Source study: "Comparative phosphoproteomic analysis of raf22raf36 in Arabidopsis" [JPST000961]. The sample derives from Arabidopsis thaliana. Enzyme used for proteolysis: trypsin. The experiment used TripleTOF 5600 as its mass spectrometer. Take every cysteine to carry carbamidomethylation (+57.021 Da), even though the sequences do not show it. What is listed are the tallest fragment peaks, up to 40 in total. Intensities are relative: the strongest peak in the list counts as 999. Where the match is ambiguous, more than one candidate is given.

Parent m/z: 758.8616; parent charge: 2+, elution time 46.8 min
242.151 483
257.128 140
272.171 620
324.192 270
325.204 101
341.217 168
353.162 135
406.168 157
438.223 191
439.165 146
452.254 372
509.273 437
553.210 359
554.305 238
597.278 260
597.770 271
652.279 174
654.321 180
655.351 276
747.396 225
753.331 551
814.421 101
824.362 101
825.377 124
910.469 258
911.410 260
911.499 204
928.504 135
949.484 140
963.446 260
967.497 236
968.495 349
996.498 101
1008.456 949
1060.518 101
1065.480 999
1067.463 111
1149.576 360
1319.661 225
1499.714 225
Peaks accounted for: 272.171 -> y2 +PR, 439.165 -> y3 +S[+79.9663], 553.210 -> y4 +N, 652.279 -> y5 +V, 753.331 -> y6 +T, 824.362 -> y7 +A, 911.410 -> y8 +S, 1008.456 -> y9 +P, 1065.480 -> y10 +G, 597.278 -> y11++ +Q, 324.192 -> b3 +[-17.0265]-QVL, 452.254 -> b4 +Q, 509.273 -> b5 +G, 554.305 -> y5-H3PO4, 655.351 -> y6-H3PO4, 910.469 -> y9-H3PO4, 967.497 -> y10-H3PO4, 242.151 -> internal-LQ, 341.217 -> internal-VLQ
Peptide call: [-17.0265]-QVLQGPSATVNS[+79.9663]PR, 99%
Calculated mass: 1515.7083 Da
Cleavages seen: 10 of 13
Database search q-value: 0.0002
Precursor neutral mass: 1515.709 Da
Order not fixed by the main ion series: Q1-L3, P13-R14